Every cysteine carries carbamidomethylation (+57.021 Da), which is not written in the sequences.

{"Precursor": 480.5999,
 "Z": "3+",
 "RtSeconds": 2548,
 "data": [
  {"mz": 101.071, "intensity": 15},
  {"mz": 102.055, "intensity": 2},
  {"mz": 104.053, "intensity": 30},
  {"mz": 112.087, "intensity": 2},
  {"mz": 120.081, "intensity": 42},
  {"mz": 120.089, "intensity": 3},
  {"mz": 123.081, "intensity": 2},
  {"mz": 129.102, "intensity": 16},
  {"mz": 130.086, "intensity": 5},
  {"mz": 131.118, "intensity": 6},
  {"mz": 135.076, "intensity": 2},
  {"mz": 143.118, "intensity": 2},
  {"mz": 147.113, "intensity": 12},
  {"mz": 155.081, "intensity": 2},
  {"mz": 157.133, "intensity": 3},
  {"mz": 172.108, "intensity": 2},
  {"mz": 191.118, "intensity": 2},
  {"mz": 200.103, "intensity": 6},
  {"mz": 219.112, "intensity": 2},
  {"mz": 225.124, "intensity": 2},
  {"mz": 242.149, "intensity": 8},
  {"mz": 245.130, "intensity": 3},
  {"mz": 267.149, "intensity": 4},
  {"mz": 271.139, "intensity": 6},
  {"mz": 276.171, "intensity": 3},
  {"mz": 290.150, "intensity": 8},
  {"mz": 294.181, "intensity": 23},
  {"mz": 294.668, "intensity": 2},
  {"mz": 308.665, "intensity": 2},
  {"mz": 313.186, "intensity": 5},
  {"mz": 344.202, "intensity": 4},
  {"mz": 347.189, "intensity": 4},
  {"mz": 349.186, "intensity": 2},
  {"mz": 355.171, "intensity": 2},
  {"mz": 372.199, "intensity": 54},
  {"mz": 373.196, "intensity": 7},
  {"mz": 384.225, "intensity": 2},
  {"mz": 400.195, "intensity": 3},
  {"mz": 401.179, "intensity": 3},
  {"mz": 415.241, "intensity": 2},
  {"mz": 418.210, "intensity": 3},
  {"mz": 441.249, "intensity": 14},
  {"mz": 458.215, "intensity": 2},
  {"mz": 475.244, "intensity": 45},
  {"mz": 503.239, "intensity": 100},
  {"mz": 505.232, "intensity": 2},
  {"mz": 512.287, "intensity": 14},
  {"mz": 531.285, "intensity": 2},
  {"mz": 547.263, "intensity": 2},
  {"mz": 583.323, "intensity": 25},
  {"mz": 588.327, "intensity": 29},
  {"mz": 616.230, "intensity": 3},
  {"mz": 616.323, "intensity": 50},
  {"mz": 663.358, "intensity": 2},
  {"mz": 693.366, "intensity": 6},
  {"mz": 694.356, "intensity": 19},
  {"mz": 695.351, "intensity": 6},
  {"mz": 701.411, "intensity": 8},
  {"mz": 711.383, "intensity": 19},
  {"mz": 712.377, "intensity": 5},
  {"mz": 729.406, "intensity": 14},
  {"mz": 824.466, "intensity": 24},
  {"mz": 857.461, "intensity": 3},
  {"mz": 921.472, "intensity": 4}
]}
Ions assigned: y1 (147.113) | y2 (294.181) | y3 (441.249) | y4 (512.287) | y5 (583.323) | y6 (711.383) | y7 (824.466) | b3 (372.199) | b4 (503.239) | b5 (616.323) | b5++ (308.665) | b6 (729.406) | b7 (857.461) | y1-H2O (129.102) | y1-NH3 (130.086) | y2-H2O (276.171) | y6-NH3 (694.356) | b3-NH3 (355.171) | b6-NH3 (712.377) | a3 (344.202) | a4 (475.244) | a5 (588.327) | a6 (701.411) | int(QA-CO) (172.108) | int(AF-CO) (191.118) | int(QA) (200.103) | int(AF) (219.112) | int(LQ) (242.149) | int(MI) (245.130) | int(QAA) (271.139) | int(AAF) (290.150) | int(LQA) (313.186) | int(LQAA) (384.225) | int(QAAF) (418.210) | Imm-Q (101.071) | Imm-M (104.053) | Imm-R-NH3 (112.087) | Imm-F (120.081)
Peptide: RTNMILQAAFFK (prob. 99%)
Modified residues: none
Elemental formula: C66H106N18O16S
Monoisotopic mass: 1438.7755 Da
Precursor mass error: +1.7 ppm
Bond coverage: 9 of 11
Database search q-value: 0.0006
Protein match: Pyruvate:ferredoxin oxidoreductase (nifJ, E6MEU9)
Neutral mass: 1438.778 Da

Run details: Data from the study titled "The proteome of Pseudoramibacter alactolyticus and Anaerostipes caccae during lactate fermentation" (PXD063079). The study covers Anaerostipes caccae and Pseudoramibacter alactolyticus. Conditions of this sample: material: cells; time: mid-exponential phase. The peptides result from digestion with trypsin. Data were collected with HCD fragmentation on Q Exactive.